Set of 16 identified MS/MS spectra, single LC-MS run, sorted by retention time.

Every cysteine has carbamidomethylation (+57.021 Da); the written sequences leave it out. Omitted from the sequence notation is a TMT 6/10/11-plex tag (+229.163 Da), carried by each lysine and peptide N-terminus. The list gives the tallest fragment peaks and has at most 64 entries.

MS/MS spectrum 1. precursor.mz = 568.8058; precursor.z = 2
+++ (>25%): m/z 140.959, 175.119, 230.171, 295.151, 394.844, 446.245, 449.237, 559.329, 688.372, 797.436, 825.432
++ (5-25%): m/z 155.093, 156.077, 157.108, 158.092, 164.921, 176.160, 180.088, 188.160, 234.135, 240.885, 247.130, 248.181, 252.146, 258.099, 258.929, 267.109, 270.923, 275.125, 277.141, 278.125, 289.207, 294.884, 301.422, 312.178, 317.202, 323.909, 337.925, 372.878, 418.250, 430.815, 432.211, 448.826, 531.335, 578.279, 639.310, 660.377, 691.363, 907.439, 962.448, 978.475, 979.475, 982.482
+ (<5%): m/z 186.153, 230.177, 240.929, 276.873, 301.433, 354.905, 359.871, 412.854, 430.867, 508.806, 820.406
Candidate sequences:
1) SEIEHHR: 99%
Measured neutral mass: 1135.597 Da
Annotation:
- 157.108: y1-H2O
- 158.092: y1-NH3
- 175.119: y1
- 230.171: cleaved tag
- 247.130: int HH-CO
- 267.109: int EH
- 275.125: int HH
- 289.207: a1
- 295.151: y2-NH3
- 312.178: y2
- 317.202: b1
- 418.250: a2
- 432.211: y3-NH3
- 446.245: b2
- 449.237: y3
- 531.335: a3
- 559.329: b3
- 578.279: y4
- 660.377: a4
- 688.372: b4
- 691.363: y5
- 797.436: a5
- 820.406: y6
- 825.432: b5

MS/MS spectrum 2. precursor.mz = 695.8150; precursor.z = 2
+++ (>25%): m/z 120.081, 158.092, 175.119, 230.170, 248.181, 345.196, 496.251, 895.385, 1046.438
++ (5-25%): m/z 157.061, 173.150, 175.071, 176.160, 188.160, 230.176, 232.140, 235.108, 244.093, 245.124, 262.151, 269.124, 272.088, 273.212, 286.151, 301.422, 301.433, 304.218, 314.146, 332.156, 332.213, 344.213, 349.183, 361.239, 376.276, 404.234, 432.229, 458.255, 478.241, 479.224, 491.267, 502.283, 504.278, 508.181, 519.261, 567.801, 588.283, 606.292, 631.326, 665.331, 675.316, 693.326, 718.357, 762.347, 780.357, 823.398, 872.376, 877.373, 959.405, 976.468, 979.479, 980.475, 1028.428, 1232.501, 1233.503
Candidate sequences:
1) DSSSSSDFSSR: 90%
Organism: Mus musculus | Measured neutral mass: 1389.615 Da
Annotation:
- 120.081: immonium F
- 157.061: int SS-H2O
- 158.092: y1-NH3
- 175.071: int SS
- 175.119: y1
- 230.170: cleaved tag
- 235.108: int FS
- 245.124: y2-NH3
- 262.151: y2
- 332.156: y3-NH3
- 345.196: b1
- 349.183: y3
- 404.234: a2
- 432.229: b2
- 478.241: y4-H2O
- 479.224: y4-NH3
- 491.267: a3
- 496.251: y4
- 519.261: b3
- 588.283: b4-H2O
- 606.292: b4
- 665.331: a5
- 675.316: b5-H2O
- 693.326: b5
- 762.347: b6-H2O
- 780.357: b6
- 872.376: y8
- 877.373: b7-H2O
- 895.385: b7
- 959.405: y9
- 1028.428: y10-H2O
- 1046.438: y10

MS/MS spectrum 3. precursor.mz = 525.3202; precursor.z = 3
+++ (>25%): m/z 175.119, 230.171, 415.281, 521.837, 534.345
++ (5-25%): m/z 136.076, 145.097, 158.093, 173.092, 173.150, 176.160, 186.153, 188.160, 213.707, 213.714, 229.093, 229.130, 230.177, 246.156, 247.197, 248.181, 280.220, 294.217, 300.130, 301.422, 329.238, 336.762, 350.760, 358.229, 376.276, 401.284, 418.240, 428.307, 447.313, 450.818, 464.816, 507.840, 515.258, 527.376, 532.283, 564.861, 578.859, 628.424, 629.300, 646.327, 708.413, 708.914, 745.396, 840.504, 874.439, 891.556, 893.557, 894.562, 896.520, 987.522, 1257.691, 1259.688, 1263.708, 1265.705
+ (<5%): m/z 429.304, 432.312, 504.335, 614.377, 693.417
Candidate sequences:
1) KIEVNNATAR: 99%
Measured neutral mass: 1572.939 Da
Annotation:
- 158.093: y1-NH3
- 175.119: y1
- 229.130: y2-NH3
- 230.171: cleaved tag
- 246.156: y2
- 294.217: b1++
- 300.130: int NNA
- 350.760: b2++
- 415.281: b3++
- 418.240: y4
- 464.816: b4++
- 515.258: y5-NH3
- 521.837: b5++
- 532.283: y5
- 578.859: b6++
- 614.377: b7++
- 629.300: y6-NH3
- 646.327: y6
- 745.396: y7
- 874.439: y8
- 987.522: y9

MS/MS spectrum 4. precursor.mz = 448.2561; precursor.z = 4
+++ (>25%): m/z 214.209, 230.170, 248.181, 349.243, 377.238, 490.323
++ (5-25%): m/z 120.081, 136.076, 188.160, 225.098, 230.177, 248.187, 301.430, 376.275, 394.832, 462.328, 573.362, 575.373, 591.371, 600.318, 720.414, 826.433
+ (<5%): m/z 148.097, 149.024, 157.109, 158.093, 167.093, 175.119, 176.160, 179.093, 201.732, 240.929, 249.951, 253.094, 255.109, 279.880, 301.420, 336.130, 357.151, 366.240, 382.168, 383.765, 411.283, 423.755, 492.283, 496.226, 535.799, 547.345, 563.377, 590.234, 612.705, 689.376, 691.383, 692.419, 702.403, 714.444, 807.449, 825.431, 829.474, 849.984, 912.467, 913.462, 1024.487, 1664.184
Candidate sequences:
1) FLTESHDRQAK: 99%
Organism: Mus musculus | Measured neutral mass: 1788.995 Da
Annotation:
- 120.081: immonium F
- 225.098: int SH
- 230.170: cleaved tag
- 253.094: int HD
- 349.243: a1
- 366.240: y4++
- 376.275: y1
- 377.238: b1
- 423.755: y5++
- 462.328: a2
- 490.323: b2
- 492.283: y6++
- 496.226: int SHDR
- 535.799: y7++
- 563.377: a3
- 573.362: b3-H2O
- 575.373: y3
- 591.371: b3
- 600.318: y8++
- 692.419: a4
- 702.403: b4-H2O
- 714.444: y4-NH3
- 720.414: b4
- 807.449: b5
- 829.474: y5-NH3

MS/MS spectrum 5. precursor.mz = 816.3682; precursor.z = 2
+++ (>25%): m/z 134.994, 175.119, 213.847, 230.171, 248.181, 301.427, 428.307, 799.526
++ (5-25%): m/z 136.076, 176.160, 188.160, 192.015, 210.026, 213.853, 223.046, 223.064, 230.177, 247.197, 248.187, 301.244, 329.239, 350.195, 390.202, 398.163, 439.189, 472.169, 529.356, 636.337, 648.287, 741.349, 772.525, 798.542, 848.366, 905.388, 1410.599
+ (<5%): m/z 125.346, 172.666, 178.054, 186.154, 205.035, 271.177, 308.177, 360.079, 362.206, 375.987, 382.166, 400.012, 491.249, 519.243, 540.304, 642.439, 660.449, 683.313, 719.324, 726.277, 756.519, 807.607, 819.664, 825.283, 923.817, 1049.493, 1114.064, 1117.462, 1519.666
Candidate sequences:
1) CEEAEGM[Oxidation]EYLR: 90%
Organism: Mus musculus | Measured neutral mass: 1630.722 Da
Annotation:
- 136.076: immonium Y
- 175.119: y1
- 230.171: cleaved tag
- 271.177: y2-NH3
- 362.206: a1
- 390.202: b1
- 491.249: a2
- 519.243: b2
- 648.287: b3
- 719.324: b4
- 848.366: b5
- 905.388: b6
- 1049.493: y9-CH4SO
- 1117.462: b8-CH4SO

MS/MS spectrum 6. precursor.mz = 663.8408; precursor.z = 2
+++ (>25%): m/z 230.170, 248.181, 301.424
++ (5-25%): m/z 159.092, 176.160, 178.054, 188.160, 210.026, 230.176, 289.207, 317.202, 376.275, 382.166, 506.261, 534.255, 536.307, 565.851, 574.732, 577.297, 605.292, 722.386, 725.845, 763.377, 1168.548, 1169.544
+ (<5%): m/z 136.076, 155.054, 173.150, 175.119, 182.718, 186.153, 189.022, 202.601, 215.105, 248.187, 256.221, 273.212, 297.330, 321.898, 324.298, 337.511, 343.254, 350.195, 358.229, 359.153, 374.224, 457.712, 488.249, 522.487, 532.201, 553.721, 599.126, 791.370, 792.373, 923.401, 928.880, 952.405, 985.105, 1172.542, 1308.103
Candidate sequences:
1) SGCAWCK: 99%
Organism: Mus musculus | Measured neutral mass: 1325.667 Da
Annotation:
- 159.092: immonium W
- 230.170: cleaved tag
- 289.207: a1
- 317.202: b1
- 374.224: b2
- 376.275: y1
- 506.261: a3
- 534.255: b3
- 536.307: y2
- 577.297: a4
- 605.292: b4
- 722.386: y3
- 763.377: a5
- 791.370: b5

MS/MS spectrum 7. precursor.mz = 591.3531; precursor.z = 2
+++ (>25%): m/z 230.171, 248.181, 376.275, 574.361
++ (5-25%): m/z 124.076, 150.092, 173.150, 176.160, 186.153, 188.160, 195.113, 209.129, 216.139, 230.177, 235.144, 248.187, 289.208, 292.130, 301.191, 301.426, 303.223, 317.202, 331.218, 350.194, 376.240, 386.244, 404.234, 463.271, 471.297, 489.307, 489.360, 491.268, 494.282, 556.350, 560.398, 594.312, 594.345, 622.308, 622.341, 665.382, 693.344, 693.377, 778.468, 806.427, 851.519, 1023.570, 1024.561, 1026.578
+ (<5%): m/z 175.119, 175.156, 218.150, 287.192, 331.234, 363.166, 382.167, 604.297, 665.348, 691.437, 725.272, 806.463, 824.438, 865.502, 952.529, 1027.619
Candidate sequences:
1) SSSMALK: 99%
Organism: Mus musculus | Measured neutral mass: 1180.692 Da
Annotation:
- 230.171: cleaved tag
- 289.208: a1
- 317.202: b1
- 376.240: a2
- 376.275: y1
- 404.234: b2
- 463.271: a3
- 489.360: y2
- 491.268: b3
- 560.398: y3
- 594.312: a4
- 604.297: b4-H2O
- 622.308: b4
- 665.348: a5
- 691.437: y4
- 693.344: b5
- 778.468: y5
- 806.427: b6
- 865.502: y6

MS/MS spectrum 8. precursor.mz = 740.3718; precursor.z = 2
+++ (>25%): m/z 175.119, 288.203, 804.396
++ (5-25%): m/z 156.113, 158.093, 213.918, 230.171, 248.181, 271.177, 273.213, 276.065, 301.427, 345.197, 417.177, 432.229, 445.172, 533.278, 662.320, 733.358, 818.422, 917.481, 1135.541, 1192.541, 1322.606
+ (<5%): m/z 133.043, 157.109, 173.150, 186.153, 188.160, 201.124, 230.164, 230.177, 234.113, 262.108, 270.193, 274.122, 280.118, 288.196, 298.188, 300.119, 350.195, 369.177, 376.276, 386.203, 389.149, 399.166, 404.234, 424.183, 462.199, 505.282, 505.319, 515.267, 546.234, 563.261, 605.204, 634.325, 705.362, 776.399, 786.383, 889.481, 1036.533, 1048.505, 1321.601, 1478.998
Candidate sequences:
1) DSTEAAICDIR: 99%
Organism: Mus musculus | Measured neutral mass: 1478.729 Da
Annotation:
- 133.043: immonium C(cam)
- 157.109: y1-H2O
- 158.093: y1-NH3
- 175.119: y1
- 230.171: cleaved tag
- 270.193: y2-H2O
- 271.177: y2-NH3
- 274.122: int IC
- 276.065: int CD
- 288.203: y2
- 345.197: b1
- 386.203: y3-NH3
- 389.149: int ICD
- 404.234: a2
- 432.229: b2
- 505.282: a3
- 515.267: b3-H2O
- 533.278: b3
- 546.234: y4-NH3
- 563.261: y4
- 634.325: a4
- 662.320: b4
- 705.362: a5
- 733.358: b5
- 776.399: a6
- 786.383: b6-H2O
- 804.396: b6
- 818.422: y7
- 889.481: a7
- 917.481: b7
- 1048.505: y9
- 1135.541: y10
- 1192.541: b9

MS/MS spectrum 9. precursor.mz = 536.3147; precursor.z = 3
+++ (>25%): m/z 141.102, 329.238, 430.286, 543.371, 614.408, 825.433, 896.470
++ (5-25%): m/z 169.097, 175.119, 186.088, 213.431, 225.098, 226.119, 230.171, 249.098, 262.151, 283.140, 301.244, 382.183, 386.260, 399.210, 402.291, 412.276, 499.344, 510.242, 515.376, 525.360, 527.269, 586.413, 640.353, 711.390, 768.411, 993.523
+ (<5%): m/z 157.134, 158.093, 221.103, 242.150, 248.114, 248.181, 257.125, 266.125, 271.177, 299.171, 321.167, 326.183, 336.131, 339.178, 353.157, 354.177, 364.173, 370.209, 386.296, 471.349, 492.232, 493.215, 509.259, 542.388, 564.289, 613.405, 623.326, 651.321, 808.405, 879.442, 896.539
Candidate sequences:
1) VTLAPAGGALQHSR: 99%
Organism: Mus musculus | Measured neutral mass: 1605.922 Da
Annotation:
- 141.102: int AP-CO
- 158.093: y1-NH3
- 169.097: int AP
- 175.119: y1
- 186.088: int AGG
- 225.098: int HS
- 226.119: int PAG
- 230.171: cleaved tag
- 242.150: int LQ
- 257.125: int AGGA
- 262.151: y2
- 266.125: int QH
- 283.140: int PAGG
- 299.171: int GGAL
- 301.244: a1
- 329.238: b1
- 353.157: int QHS
- 354.177: int PAGGA
- 370.209: int GALQ
- 382.183: y3-NH3
- 399.210: y3
- 402.291: a2
- 412.276: b2-H2O
- 430.286: b2
- 509.259: y4-H2O
- 510.242: y4-NH3
- 515.376: a3
- 525.360: b3-H2O
- 527.269: y4
- 543.371: b3
- 586.413: a4
- 614.408: b4
- 623.326: y5-NH3
- 640.353: y5
- 711.390: y6
- 768.411: y7
- 808.405: y8-NH3
- 825.433: y8
- 879.442: y9-NH3
- 896.470: y9
- 896.539: b8
- 993.523: y10

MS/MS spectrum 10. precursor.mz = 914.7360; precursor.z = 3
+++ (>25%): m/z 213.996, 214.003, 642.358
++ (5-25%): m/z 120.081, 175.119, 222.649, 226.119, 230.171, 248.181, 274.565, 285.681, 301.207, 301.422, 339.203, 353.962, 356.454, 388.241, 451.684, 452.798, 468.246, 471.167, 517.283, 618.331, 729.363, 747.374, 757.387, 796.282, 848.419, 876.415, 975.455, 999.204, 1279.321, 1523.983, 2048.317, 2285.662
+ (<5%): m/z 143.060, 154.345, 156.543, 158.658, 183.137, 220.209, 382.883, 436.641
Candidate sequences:
1) ASETEENGSDSFM[Oxidation]HSMDPQLER: 90%
Organism: Mus musculus | Measured neutral mass: 2741.186 Da
Annotation:
- 120.081: immonium F
- 175.119: y1
- 226.119: int PQ
- 230.171: cleaved tag
- 301.207: b1
- 339.203: int PQL
- 388.241: b2
- 468.246: int PQLE
- 471.167: int HSMD
- 517.283: b3
- 618.331: b4
- 642.358: y5
- 729.363: b5-H2O
- 747.374: b5
- 757.387: y6
- 848.419: a6
- 876.415: b6
- 975.455: y8

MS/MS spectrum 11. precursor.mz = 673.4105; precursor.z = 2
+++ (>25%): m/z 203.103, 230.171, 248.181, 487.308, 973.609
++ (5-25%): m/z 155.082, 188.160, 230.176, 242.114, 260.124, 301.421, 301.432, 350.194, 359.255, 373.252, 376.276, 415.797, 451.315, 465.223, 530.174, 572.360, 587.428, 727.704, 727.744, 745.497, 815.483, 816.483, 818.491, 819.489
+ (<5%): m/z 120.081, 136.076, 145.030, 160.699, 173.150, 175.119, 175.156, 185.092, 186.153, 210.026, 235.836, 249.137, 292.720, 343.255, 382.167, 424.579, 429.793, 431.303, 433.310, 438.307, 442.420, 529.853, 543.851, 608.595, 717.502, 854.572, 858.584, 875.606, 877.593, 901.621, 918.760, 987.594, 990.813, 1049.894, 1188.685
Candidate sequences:
1) KGTLDLGPS: 98%
Organism: Mus musculus | Measured neutral mass: 1344.806 Da
Annotation:
- 155.082: int GP
- 185.092: y2-H2O
- 203.103: y2
- 230.171: cleaved tag
- 242.114: y3-H2O
- 260.124: y3
- 429.793: b4++
- 487.308: b5++
- 543.851: b6++
- 572.360: b7++
- 587.428: b1
- 717.502: a3
- 745.497: b3
- 858.584: b4
- 973.609: b5

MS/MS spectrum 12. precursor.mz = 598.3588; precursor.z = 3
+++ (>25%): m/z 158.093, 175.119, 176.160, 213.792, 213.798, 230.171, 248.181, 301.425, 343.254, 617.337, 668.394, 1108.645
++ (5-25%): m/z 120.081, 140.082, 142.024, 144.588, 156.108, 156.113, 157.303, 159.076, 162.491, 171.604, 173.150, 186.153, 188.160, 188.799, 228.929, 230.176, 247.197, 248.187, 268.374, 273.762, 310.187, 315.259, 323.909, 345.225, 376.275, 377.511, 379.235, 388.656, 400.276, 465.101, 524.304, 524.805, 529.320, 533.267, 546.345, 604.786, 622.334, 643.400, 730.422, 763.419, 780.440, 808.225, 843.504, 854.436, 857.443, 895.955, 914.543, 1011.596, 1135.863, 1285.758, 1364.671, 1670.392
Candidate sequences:
1) LGERPPALLGSQGLR: 99%
Measured neutral mass: 1792.055 Da
Annotation:
- 158.093: y1-NH3
- 175.119: y1
- 230.171: cleaved tag
- 315.259: a1
- 343.254: b1
- 345.225: y3
- 379.235: int PPAL
- 400.276: b2
- 529.320: b3
- 617.337: y6
- 668.394: b4-NH3
- 730.422: y7
- 843.504: y8
- 914.543: y9
- 1011.596: y10
- 1108.645: y11

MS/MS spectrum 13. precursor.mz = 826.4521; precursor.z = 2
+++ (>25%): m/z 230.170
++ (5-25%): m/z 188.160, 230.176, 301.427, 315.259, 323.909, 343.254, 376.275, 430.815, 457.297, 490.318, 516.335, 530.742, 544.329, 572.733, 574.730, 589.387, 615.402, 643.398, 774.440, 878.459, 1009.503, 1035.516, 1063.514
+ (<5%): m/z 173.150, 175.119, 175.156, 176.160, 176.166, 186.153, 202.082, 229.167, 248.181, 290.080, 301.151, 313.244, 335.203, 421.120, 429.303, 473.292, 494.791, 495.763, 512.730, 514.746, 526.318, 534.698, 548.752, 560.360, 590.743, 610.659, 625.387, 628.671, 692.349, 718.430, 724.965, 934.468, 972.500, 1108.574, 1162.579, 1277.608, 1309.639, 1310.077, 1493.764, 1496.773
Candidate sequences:
1) INSVMCEVNK: 99%
Organism: Mus musculus | Measured neutral mass: 1650.890 Da
Annotation:
- 202.082: int NS
- 230.170: cleaved tag
- 290.080: int CE
- 301.151: int NSV
- 315.259: a1
- 343.254: b1
- 376.275: y1
- 421.120: int MCE
- 429.303: a2
- 457.297: b2
- 473.292: y2-NH3
- 490.318: y2
- 516.335: a3
- 526.318: b3-H2O
- 544.329: b3
- 589.387: y3
- 615.402: a4
- 625.387: b4-H2O
- 643.398: b4
- 718.430: y4
- 774.440: b5
- 878.459: y5
- 934.468: b6
- 1009.503: y6
- 1035.516: a7
- 1063.514: b7
- 1108.574: y7
- 1162.579: b8
- 1309.639: y9

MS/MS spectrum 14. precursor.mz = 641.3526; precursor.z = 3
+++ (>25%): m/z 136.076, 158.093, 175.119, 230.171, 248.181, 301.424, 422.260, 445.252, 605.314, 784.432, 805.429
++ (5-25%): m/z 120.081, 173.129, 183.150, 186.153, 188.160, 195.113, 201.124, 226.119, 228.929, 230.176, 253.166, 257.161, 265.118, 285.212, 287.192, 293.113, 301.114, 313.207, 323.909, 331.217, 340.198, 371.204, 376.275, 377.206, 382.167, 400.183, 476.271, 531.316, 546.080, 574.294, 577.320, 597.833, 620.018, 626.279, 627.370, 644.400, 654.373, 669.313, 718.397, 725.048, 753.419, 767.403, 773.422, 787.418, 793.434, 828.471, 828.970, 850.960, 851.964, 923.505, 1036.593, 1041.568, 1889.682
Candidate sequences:
1) M[Oxidation]YELSLRPIEGNVR: 90%
Organism: Mus musculus | Measured neutral mass: 1921.036 Da
Annotation:
- 136.076: immonium Y
- 158.093: y1-NH3
- 175.119: y1
- 230.171: cleaved tag
- 257.161: y2-NH3
- 301.114: int EGN
- 371.204: y3-NH3
- 377.206: b1
- 400.183: int EGNV
- 445.252: y4
- 476.271: b2-CH4SO
- 574.294: y5
- 605.314: b3-CH4SO
- 620.018: precursor-CH4SO+++
- 627.370: y11++
- 669.313: b3
- 718.397: b4-CH4SO
- 767.403: y7-NH3
- 773.422: y13++
- 784.432: y7
- 805.429: b5-CH4SO
- 923.505: y8-NH3
- 1036.593: y9-NH3

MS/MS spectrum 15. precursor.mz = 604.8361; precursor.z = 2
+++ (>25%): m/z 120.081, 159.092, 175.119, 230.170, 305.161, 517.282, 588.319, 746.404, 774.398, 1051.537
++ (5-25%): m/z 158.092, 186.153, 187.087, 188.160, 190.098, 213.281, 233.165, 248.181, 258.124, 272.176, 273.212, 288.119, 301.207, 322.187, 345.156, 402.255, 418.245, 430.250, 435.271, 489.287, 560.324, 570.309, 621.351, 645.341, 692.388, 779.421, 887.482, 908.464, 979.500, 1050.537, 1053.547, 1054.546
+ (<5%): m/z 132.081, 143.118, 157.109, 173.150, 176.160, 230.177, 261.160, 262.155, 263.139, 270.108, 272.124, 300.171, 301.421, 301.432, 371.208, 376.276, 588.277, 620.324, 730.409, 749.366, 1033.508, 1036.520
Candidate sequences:
1) AESAWLFR: 99%
Organism: Mus musculus | Measured neutral mass: 1207.658 Da
Annotation:
- 120.081: immonium F
- 157.109: y1-H2O
- 158.092: y1-NH3
- 159.092: immonium W
- 175.119: y1
- 230.170: cleaved tag
- 233.165: int LF-CO
- 258.124: int AW
- 261.160: int LF
- 270.108: int ESA-H2O
- 272.176: int WL-CO
- 273.212: a1
- 288.119: int ESA
- 300.171: int WL
- 301.207: b1
- 305.161: y2-NH3
- 322.187: y2
- 345.156: int SAW
- 371.208: int AWL
- 402.255: a2
- 418.245: y3-NH3
- 430.250: b2
- 435.271: y3
- 489.287: a3
- 517.282: b3
- 560.324: a4
- 570.309: b4-H2O
- 588.319: b4
- 621.351: y4
- 692.388: y5
- 746.404: a5
- 774.398: b5
- 779.421: y6
- 887.482: b6
- 908.464: y7

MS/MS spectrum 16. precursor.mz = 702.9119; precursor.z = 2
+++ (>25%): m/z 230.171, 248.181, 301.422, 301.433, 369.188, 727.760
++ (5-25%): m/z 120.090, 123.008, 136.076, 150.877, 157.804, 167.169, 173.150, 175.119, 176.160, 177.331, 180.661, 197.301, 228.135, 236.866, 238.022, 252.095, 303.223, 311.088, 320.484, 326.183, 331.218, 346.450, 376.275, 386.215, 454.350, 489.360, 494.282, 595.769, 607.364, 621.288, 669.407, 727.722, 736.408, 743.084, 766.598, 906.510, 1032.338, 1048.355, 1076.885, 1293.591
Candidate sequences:
1) TYIELGLPGGR: 90%
Organism: Mus musculus | Measured neutral mass: 1403.809 Da
Annotation:
- 136.076: immonium Y
- 175.119: y1
- 230.171: cleaved tag
- 303.223: a1
- 331.218: b1
- 369.188: y4-NH3
- 386.215: y4
- 494.282: b2
- 607.364: b3
- 669.407: y7
- 736.408: b4
- 906.510: b6

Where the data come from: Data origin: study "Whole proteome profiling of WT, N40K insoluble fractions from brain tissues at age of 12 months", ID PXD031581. The sample comes from Mus musculus. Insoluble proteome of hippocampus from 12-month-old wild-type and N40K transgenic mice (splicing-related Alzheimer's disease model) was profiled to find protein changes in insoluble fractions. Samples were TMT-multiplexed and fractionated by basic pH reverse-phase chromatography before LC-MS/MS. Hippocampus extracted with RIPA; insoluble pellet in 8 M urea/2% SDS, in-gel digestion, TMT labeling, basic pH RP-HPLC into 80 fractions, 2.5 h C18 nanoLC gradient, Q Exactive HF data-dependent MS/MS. Sample conditions: run type: fraction series; material: hippocampus; time: 12 months of age; extract: RIPA-insoluble fraction (8 M urea, 2% SDS); tmt mix: wild type and N40K transgenic; fraction: 15. Proteolysis was carried out with trypsin. The spectra come from Q Exactive HF, and fragmentation was by HCD.